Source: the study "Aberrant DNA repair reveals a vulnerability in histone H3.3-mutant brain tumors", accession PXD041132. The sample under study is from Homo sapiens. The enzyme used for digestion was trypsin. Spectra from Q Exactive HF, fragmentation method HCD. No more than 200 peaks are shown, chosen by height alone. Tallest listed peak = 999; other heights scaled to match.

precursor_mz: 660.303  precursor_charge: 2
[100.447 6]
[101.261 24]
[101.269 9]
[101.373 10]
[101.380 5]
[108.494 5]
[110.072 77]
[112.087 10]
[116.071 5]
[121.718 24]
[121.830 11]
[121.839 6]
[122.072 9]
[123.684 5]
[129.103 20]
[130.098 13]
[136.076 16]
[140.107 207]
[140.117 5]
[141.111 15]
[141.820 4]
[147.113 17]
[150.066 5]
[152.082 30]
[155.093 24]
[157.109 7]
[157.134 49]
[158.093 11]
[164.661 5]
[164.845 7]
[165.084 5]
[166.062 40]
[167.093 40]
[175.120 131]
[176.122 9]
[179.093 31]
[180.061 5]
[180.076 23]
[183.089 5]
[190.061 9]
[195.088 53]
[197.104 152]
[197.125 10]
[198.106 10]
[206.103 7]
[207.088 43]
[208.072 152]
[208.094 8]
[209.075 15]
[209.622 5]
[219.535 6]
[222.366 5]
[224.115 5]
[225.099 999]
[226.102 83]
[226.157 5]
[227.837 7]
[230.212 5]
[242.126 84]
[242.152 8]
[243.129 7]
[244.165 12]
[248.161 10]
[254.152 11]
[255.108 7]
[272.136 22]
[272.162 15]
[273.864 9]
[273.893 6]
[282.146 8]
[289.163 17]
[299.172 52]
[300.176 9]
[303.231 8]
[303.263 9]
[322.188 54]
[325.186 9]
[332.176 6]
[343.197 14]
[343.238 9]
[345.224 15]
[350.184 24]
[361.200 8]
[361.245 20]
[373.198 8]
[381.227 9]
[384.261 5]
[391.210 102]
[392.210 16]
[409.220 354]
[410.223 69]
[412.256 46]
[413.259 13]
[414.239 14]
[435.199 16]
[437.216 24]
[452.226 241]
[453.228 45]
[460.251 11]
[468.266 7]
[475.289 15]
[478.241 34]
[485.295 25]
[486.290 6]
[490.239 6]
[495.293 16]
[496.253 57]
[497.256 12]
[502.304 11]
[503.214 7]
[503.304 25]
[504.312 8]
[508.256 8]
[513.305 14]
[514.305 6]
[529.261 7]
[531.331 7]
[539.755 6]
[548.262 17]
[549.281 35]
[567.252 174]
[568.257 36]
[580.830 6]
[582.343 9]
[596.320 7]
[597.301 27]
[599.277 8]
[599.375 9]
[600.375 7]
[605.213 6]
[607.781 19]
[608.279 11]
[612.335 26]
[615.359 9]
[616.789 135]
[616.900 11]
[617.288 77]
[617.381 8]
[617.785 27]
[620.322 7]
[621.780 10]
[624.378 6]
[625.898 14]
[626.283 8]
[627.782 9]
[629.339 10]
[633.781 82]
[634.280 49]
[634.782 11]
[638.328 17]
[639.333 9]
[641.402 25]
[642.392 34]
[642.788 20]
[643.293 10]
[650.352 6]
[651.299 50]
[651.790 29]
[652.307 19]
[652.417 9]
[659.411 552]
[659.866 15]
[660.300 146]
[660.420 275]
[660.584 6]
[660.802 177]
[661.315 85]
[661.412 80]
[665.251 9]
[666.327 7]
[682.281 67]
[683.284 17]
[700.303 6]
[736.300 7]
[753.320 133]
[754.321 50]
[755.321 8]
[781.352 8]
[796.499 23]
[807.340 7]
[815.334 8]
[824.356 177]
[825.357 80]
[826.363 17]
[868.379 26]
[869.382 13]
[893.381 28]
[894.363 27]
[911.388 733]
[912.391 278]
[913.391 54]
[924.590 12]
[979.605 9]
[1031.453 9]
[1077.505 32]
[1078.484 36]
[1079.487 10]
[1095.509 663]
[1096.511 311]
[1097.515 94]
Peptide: SHK(+56.03)SAADDYNR
Probability correct: 90%
Alternative assignments: none close
Chemical formula: C54H82N18O21
Theoretical neutral mass: 1318.5902 Da
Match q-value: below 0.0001
Taxon: Homo sapiens
Observed mass: 1318.591 Da
Order not fixed by the main ion series: none
Peak assignments:
* 110.072 = Imm-H
* 112.087 = Imm-R-NH3
* 136.076 = Imm-Y
* 157.109 = y(1)-H2O
* 158.093 = y(1)-NH3
* 175.120 = y(1)
* 176.122 = y(1) isotope
* 197.104 = a(2)
* 198.106 = a(2) isotope
* 207.088 = b(2)-H2O
* 208.094 = b(2)-H2O isotope
* 225.099 = b(2)
* 226.102 = b(2) isotope
* 244.165 = internal K(+56.03)S-CO
* 254.152 = internal K(+56.03)S-H2O
* 272.136 = y(2)-NH3
* 272.162 = internal K(+56.03)S
* 289.163 = y(2)
* 322.188 = internal HK(+56.03)
* 325.186 = internal K(+56.03)SA-H2O
* 343.197 = internal K(+56.03)SA
* 381.227 = a(3)
* 391.210 = b(3)-H2O
* 392.210 = b(3)-H2O isotope
* 409.220 = b(3)
* 410.223 = b(3) isotope
* 414.239 = internal K(+56.03)SAA
* 435.199 = y(3)-NH3
* 452.226 = y(3)
* 453.228 = y(3) isotope
* 478.241 = b(4)-H2O
* 496.253 = b(4)
* 497.256 = b(4) isotope
* 548.262 = y(9)++
* 549.281 = b(5)-H2O
* 567.252 = y(4)
* 568.257 = y(4) isotope
* 607.781 = y(10)-H2O++
* 608.279 = y(10)-H2O++ isotope
* 616.789 = y(10)++
* 617.288 = y(10)++ isotope
* 617.785 = y(10)++ 2nd isotope
* 620.322 = b(6)-H2O
* 638.328 = b(6)
* 639.333 = b(6) isotope
* 651.299 = p-H2O++
* 651.790 = p-NH3++
* 660.300 = p++
* 660.802 = p++ isotope
* 665.251 = y(5)-NH3
* 682.281 = y(5)
* 683.284 = y(5) isotope
* 753.320 = y(6)
* 754.321 = y(6) isotope
* 755.321 = y(6) 2nd isotope
* 824.356 = y(7)
* 825.357 = y(7) isotope
* 826.363 = y(7) 2nd isotope
* 868.379 = b(8)
* 869.382 = b(8) isotope
* 893.381 = y(8)-H2O
* 894.363 = y(8)-NH3
* 911.388 = y(8)
* 912.391 = y(8) isotope
* 913.391 = y(8) 2nd isotope
* 1031.453 = b(9)
* 1077.505 = y(9)-H2O
* 1078.484 = y(9)-NH3
* 1079.487 = y(9)-NH3 isotope
* 1095.509 = y(9)
* 1096.511 = y(9) isotope
* 1097.515 = y(9) 2nd isotope